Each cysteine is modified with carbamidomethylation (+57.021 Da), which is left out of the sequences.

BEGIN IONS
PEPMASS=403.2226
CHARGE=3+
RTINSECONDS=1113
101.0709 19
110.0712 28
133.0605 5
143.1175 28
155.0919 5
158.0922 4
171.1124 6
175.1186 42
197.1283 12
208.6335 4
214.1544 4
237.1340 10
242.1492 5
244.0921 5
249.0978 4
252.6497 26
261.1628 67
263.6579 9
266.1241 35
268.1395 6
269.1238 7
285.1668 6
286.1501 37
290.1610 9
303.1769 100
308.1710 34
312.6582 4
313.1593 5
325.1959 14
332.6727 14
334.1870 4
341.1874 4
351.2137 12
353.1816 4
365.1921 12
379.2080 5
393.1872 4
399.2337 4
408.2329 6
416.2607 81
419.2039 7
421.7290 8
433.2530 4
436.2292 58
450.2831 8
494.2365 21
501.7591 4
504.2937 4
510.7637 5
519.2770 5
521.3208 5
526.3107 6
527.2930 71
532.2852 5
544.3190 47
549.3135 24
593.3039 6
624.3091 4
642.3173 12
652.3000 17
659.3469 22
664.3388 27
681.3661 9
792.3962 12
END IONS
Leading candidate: AVHQIDQLQR (0.99)
PTMs: none; Elemental formula: C51H86N18O16; Bond coverage: 8 of 9; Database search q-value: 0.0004; Order taken from the database: A1-V2
Peak labels: 101.0709 (immonium Q), 110.0712 (immonium H), 143.1175 (a2), 158.0922 (y1-NH3), 171.1124 (b2), 175.1186 (y1), 208.6335 (y3++), 214.1544 (int(QI-CO)), 237.1340 (int(VH)), 242.1492 (int(QI)), 244.0921 (int(DQ)), 266.1241 (int(HQ)), 285.1668 (y2-H2O), 286.1501 (y2-NH3), 290.1610 (b3-H2O), 303.1769 (y2), 308.1710 (b3), 332.6727 (b6++), 365.1921 (int(VHQ)), 379.2080 (int(HQI)), 399.2337 (y3-NH3), 408.2329 (a4), 416.2607 (y3), 419.2039 (b4-NH3), 436.2292 (b4), 494.2365 (int(HQID)), 510.7637 (y8-NH3++), 519.2770 (y8++), 521.3208 (a5), 526.3107 (y4-H2O), 527.2930 (y4-NH3), 532.2852 (b5-NH3), 544.3190 (y4), 549.3135 (b5), 642.3173 (y5-NH3), 659.3469 (y5), 664.3388 (b6), 792.3962 (b7)

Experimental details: Sample conditions: run type: standard; material: synthetic tryptic peptide pool. These are HCD spectra acquired on Orbitrap Fusion ETD. Material: synthetic peptides.